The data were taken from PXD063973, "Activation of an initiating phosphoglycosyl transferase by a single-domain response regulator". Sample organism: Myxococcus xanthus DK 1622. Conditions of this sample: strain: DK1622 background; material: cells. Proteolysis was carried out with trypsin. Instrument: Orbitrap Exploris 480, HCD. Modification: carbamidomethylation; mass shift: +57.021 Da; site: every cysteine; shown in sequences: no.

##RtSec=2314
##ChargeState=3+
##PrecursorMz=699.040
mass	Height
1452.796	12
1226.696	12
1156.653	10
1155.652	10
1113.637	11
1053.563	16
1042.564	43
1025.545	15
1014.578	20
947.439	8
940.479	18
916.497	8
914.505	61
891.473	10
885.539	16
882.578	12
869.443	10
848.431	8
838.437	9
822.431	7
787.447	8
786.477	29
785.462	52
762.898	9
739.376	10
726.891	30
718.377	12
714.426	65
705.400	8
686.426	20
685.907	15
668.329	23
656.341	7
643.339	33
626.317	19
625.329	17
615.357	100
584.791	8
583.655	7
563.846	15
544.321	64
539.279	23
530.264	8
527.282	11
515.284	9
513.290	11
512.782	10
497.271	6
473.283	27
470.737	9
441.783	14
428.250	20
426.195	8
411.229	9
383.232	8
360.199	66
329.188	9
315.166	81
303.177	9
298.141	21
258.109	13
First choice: SQVLSGAPEALQEAVAALGQR
Assignment confidence: very strong, 99%
Chemical formula: C89H151N27O31
Explained intensity: 74%
Bond coverage: 15 of 20
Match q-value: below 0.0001
Organism: Myxococcus xanthus
Fragment annotation: 258.109 int. QE; 298.141 b3-NH3; 303.177 y2; 315.166 b3; 360.199 y3; 411.229 b4-NH3; 428.250 b4; 473.283 y4; 497.271 b5-H2O; 512.782 y10-H2O²⁺; 515.284 b5; 539.279 int. PEALQ; 544.321 y5; 615.357 y6; 625.329 b7-H2O; 626.317 b7-NH3; 643.339 b7; 668.329 int. PEALQE; 714.426 y7; 718.377 y14-NH3²⁺; 726.891 y14²⁺; 785.462 y8; 869.443 b9; 914.505 y9; 940.479 b10; 1025.545 y10-NH3; 1042.564 y10; 1053.563 b11; 1155.652 y11; 1156.653 y11+i; 1226.696 y12; 1452.796 y14